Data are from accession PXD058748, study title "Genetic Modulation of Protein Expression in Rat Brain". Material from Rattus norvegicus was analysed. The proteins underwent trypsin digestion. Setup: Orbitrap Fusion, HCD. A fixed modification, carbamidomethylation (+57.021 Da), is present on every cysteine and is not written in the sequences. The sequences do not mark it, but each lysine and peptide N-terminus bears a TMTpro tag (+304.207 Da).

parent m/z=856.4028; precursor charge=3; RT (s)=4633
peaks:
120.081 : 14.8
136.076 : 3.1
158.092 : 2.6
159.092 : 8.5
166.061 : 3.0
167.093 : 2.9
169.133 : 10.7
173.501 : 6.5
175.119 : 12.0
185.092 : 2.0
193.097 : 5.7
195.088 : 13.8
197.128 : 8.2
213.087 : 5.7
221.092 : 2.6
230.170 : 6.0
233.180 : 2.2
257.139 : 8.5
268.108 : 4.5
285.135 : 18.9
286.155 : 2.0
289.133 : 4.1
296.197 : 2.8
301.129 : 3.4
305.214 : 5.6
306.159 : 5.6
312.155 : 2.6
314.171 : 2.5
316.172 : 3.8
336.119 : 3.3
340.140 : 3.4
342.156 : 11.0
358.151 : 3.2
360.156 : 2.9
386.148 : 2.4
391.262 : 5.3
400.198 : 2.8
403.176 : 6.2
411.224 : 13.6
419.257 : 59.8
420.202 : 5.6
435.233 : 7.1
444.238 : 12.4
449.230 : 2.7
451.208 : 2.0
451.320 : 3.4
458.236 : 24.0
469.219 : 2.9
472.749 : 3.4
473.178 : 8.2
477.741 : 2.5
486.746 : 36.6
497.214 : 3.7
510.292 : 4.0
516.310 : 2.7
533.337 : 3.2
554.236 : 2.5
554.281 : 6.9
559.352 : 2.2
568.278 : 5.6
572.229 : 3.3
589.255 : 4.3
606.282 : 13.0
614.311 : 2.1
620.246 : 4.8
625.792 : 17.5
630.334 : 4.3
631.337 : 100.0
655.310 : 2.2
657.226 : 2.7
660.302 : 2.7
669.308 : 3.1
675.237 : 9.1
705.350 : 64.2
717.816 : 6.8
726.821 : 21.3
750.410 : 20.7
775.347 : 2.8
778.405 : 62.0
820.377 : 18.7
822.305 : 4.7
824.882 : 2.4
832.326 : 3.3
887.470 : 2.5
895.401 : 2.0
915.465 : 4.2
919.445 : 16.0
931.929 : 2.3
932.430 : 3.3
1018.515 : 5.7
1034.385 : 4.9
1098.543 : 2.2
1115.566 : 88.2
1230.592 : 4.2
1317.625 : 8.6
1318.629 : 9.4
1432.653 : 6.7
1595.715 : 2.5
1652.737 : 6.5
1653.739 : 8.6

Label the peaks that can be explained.
175.119 (y1), 306.159 (y2), 420.202 (y3), 606.282 (y4), 705.350 (y5), 820.377 (y6), 919.445 (y7), 1018.515 (y8), 1115.566 (y9), 1230.592 (y10), 1317.625 (y11), 1432.653 (y12), 1595.715 (y13), 1652.737 (y14), 895.401 (y15++), 419.257 (b1), 516.310 (b2), 631.337 (b3), 778.405 (b4), 915.465 (b5), 458.236 (b5++), 486.746 (b6++), 568.278 (b7++), 625.792 (b8++), 669.308 (b9++), 726.821 (b10++), 775.347 (b11++), 824.882 (b12++), 931.929 (b14++), 158.092 (y1-NH3), 289.133 (y2-NH3), 403.176 (y3-NH3), 589.255 (y4-NH3), 1098.543 (y9-NH3), 614.311 (b3-NH3), 449.230 (b5-H2O++), 477.741 (b6-H2O++), 660.302 (b9-H2O++), 717.816 (b10-H2O++), 391.262 (a1), 750.410 (a4), 887.470 (a5), 167.093 (HG-CO internal), 169.133 (PV-CO internal), 185.092 (PD-CO internal), 193.097 (GY-CO internal), 195.088 (HG internal), 197.128 (PV internal), 213.087 (PD internal), 221.092 (GY internal), 257.139 (FH-CO internal), 285.135 (FH internal), 286.155 (VW internal), 296.197 (PVV internal), 301.129 (WN internal), 312.155 (DPV internal), 314.171 (VVD internal), 336.119 (GYD internal), 342.156 (FHG internal), 358.151 (HGY internal), 360.156 (PDF internal), 400.198 (VWN internal), 411.224 (DPVV internal), 473.178 (HGYD internal), 497.214 (PDFH internal), 510.292 (PVVDV internal), 554.236 (PDFHG internal), 120.081 (Imm-F), 136.076 (Imm-Y), 159.092 (Imm-W), 305.214 (whole tag), 932.430 (b14++ M+1), 1318.629 (y11 M+1), 1653.739 (y14 M+1)

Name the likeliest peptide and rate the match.
* NPDFHGYDSDPVVDVWNMR, near certain